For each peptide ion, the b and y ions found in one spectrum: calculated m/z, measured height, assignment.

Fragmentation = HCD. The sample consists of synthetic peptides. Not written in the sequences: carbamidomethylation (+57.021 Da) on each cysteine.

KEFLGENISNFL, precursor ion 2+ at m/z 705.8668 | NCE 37
```
	132.1019	25.3 y1
	258.1448	29.1 b2
	279.1703	100.0 y2
	352.6843	2.1 b6^2
	393.2133	2.6 y3
	405.2133	31.1 b3
	409.7058	4.5 b7^2
	466.2478	2.9 b8^2
	480.2453	3.8 y4
	509.7638	5.8 b9^2
	518.2973	50.4 b4
	566.7853	2.0 b10^2
	575.3188	19.4 b5
	593.3293	1.2 y5
	640.3195	6.5 b11^2
	704.3614	49.2 b6
	818.4043	98.5 b7
	931.4883	35.0 b8
	1018.5204	15.9 b9
	1132.5634	37.4 b10
	1279.6317	2.5 b11
```

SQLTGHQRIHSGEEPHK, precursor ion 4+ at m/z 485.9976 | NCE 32
```
	147.1128	25.5 y1
	216.0979	50.9 b2
	284.1717	6.2 y2
	381.2245	23.5 y3
	485.5798	29.6 y12^3
	504.5869	19.1 y13^3
	538.2695	50.1 y14^3
	553.2729	4.1 b15^3
	575.9642	100.0 y15^3
	595.3073	4.1 y10^2
	639.3097	3.5 y5
	659.3365	13.0 y11^2
	696.3311	6.2 y6
	756.3767	25.8 y13^2
	783.3632	10.1 y7
	806.9006	10.1 y14^2
	920.4221	4.2 y8
```

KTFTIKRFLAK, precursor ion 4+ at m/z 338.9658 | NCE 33
```
	147.1128	100.0 y1
	212.1394	4.2 y5^3
	218.1499	56.7 y2
	230.1499	6.3 b2
	292.5323	2.5 y7^3
	317.7054	11.5 y5^2
	331.2340	7.9 y3
	375.2377	6.7 y9^3
	377.2183	4.9 b3
	381.7529	53.5 y6^2
	402.9168	3.0 b10^3
	408.9203	4.0 y10^3
	438.2949	46.8 y7^2
	478.3024	8.8 y4
	488.8188	90.2 y8^2
	562.3530	26.6 y9^2
	634.4035	63.3 y5
	762.4985	76.8 y6
	875.5825	16.9 y7
	976.6302	5.9 y8
```

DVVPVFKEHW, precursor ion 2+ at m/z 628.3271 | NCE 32
```
	205.0972	10.6 y1
	215.1026	100.0 b2
	314.1711	8.6 b3
	342.1561	21.5 y2
	411.2238	1.7 b4
	423.2189	3.9 y6^2
	471.1987	8.7 y3
	471.7452	82.6 y7^2
	521.2795	11.0 y8^2
	526.2822	0.9 b9^2
	599.2936	11.7 y4
	746.3621	44.1 y5
	845.4304	16.8 y6
	914.4982	1.7 b8
	942.4832	99.5 y7
	1041.5516	5.4 y8
```

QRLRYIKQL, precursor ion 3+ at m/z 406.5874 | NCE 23
```
	132.1019	22.9 y1
	260.1605	3.3 y2
	277.6797	3.2 b4^2
	332.7050	0.5 y5^2
	359.2114	1.0 b5^2
	388.2554	1.0 y3
	415.7534	18.2 b6^2
	467.2976	0.9 y7^2
	479.8009	100.0 b7^2
	543.8302	54.4 b8^2
	664.4028	0.8 y5
```

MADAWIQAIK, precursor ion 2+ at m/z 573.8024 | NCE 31
```
	147.1128	22.3 y1
	203.0849	50.5 b2
	260.1969	10.0 y2
	318.1118	60.6 b3
	331.2340	17.0 y3
	379.7316	2.8 y6^2
	389.1489	13.5 b4
	459.2926	32.3 y4
	572.3766	47.9 y5
	575.2283	5.6 b5
	688.3123	3.5 b6
	758.4559	56.8 y6
	829.4930	37.3 y7
	887.4080	2.6 b8
	944.5200	100.0 y8
	1000.4921	1.1 b9
	1015.5571	57.5 y9
```

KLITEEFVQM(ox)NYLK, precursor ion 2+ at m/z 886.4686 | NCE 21
```
	147.1128	36.8 y1
	242.1863	28.9 b2
	260.1969	41.5 y2
	355.2704	76.2 b3
	423.2602	17.5 y3
	456.3181	26.7 b4
	537.3031	30.3 y4
	585.3607	57.8 b5
	675.3421	15.7 b11^2
	684.3385	33.0 y5
	709.3370	7.3 y11^2
	714.4033	61.6 b6
	756.8738	65.7 b12^2
	765.8791	21.8 y12^2
	812.3971	89.9 y6
	813.4158	52.7 b13^2
	822.4211	40.4 y13^2
	861.4716	55.8 b7
	911.4655	57.4 y7
	960.5400	100.0 b8
	1058.5339	64.4 y8
	1088.5986	33.5 b9
	1187.5765	73.7 y9
	1235.6340	22.8 b10
	1316.6191	39.5 y10
	1349.6770	13.2 b11
	1417.6667	97.9 y11
	1512.7402	30.7 b12
	1530.7509	53.8 y12
	1625.8243	33.6 b13
	1643.8350	33.1 y13
```

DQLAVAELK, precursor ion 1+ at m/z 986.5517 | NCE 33
```
	147.1128	9.1 y1
	244.0928	67.8 b2
	260.1969	25.3 y2
	357.1768	90.2 b3
	389.2395	18.2 y3
	428.2140	100.0 b4
	460.2766	55.3 y4
	527.2824	34.1 b5
	559.3450	28.0 y5
	598.3195	22.9 b6
	630.3821	18.8 y6
	727.3621	16.4 b7
	743.4662	7.6 y7
	840.4462	3.4 b8
	871.5247	5.6 y8
```

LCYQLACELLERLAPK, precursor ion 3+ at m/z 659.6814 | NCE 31
```
	147.1128	15.9 y1
	244.1656	67.3 y2
	274.1220	66.1 b2
	315.2027	7.2 y3
	437.1853	5.3 b3
	470.3029	2.2 y8^2
	534.8242	2.2 y9^2
	565.2439	5.0 b4
	584.3879	3.9 y5
	614.8395	10.6 y10^2
	650.3581	43.7 y11^2
	678.3279	3.0 b5
	706.9001	33.0 y12^2
	713.4304	7.2 y6
	770.9294	32.2 y13^2
	826.5145	6.3 y7
	852.4611	100.0 y14^2
	932.4764	33.6 y15^2
	939.5986	4.9 y8
	1068.6411	3.1 y9
	1228.6719	6.4 y10
	1299.7090	6.5 y11
	1412.7930	2.9 y12
```

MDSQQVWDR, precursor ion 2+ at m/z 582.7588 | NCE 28
```
	175.1190	31.5 y1
	247.0747	65.8 b2
	290.1459	30.1 y2
	334.1067	14.4 b3
	416.2090	1.3 y6^2
	459.7250	9.5 y7^2
	462.1653	11.1 b4
	476.2252	100.0 y3
	517.2385	0.9 y8^2
	575.2936	83.5 y4
	590.2239	12.2 b5
	689.2923	7.0 b6
	703.3522	90.8 y5
	831.4108	27.4 y6
	918.4428	91.3 y7
	1033.4697	76.0 y8
```